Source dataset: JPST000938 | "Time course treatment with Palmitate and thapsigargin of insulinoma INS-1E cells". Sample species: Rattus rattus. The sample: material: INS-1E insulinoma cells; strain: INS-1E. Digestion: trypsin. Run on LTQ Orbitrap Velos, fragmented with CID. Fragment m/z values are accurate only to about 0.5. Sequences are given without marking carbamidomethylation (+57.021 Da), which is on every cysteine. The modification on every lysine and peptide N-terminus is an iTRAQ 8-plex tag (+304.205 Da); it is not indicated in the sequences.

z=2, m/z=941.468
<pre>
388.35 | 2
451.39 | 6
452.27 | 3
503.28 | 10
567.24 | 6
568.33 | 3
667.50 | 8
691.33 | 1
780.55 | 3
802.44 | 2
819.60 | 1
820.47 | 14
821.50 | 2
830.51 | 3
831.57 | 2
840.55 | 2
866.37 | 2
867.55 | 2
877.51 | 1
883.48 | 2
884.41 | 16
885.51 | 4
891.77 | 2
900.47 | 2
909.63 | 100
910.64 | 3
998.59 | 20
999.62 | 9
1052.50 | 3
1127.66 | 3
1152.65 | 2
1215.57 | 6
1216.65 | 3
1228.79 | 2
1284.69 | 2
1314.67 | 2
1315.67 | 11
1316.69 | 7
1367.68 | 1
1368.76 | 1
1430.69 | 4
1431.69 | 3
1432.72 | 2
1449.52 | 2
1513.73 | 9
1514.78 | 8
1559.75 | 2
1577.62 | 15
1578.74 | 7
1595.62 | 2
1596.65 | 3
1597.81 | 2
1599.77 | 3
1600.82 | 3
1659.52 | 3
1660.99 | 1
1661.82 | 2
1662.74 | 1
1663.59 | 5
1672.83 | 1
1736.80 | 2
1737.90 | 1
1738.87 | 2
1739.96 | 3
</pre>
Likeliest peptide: M[Oxidation]DSTEPAYSEK (prob. 99%)
Modified residues: oxidation on M1
Elemental formula: C66[13C]14H128N18[15N]2O29S
Monoisotopic mass: 1880.9287 Da
Bonds covered: 7 of 10
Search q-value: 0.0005
Neutral mass: 1880.921 Da
Residues whose order the peaks leave open: S3-T4, P6-A7, S9-E10
Peak labels:
<pre>
388.35 | 2 (unknown)
451.39 | 6 (unknown)
452.27 | 3 (b1)
503.28 | 10 (unknown)
567.24 | 6 (b2)
568.33 | 3 (b2 isotope)
667.50 | 8 (y3)
691.33 | 1 (unknown)
780.55 | 3 (unknown)
802.44 | 2 (unknown)
819.60 | 1 (unknown)
820.47 | 14 (unknown)
821.50 | 2 (unknown)
830.51 | 3 (y4)
831.57 | 2 (y4 isotope)
840.55 | 2 (unknown)
866.37 | 2 (b5-18)
867.55 | 2 (unknown)
877.51 | 1 (unknown)
883.48 | 2 (y5-18)
884.41 | 16 (b5)
885.51 | 4 (b5 isotope)
891.77 | 2 (unknown)
900.47 | 2 (unknown)
909.63 | 100 (unknown)
910.64 | 3 (unknown)
998.59 | 20 (y6)
999.62 | 9 (y6 isotope)
1052.50 | 3 (b7)
1127.66 | 3 (y7)
1152.65 | 2 (unknown)
1215.57 | 6 (b8)
1216.65 | 3 (b8 isotope)
1228.79 | 2 (unknown)
1284.69 | 2 (b9-18)
1314.67 | 2 (unknown)
1315.67 | 11 (y9)
1316.69 | 7 (y9 isotope)
1367.68 | 1 (unknown)
1368.76 | 1 (unknown)
1430.69 | 4 (y10)
1431.69 | 3 (b10)
1432.72 | 2 (b10 isotope)
1449.52 | 2 (unknown)
1513.73 | 9 (unknown)
1514.78 | 8 (unknown)
1559.75 | 2 (unknown)
1577.62 | 15 (unknown)
1578.74 | 7 (unknown)
1595.62 | 2 (unknown)
1596.65 | 3 (unknown)
1597.81 | 2 (unknown)
1599.77 | 3 (unknown)
1600.82 | 3 (unknown)
1659.52 | 3 (unknown)
1660.99 | 1 (unknown)
1661.82 | 2 (unknown)
1662.74 | 1 (unknown)
1663.59 | 5 (unknown)
1672.83 | 1 (unknown)
1736.80 | 2 (unknown)
1737.90 | 1 (unknown)
1738.87 | 2 (unknown)
1739.96 | 3 (unknown)
</pre>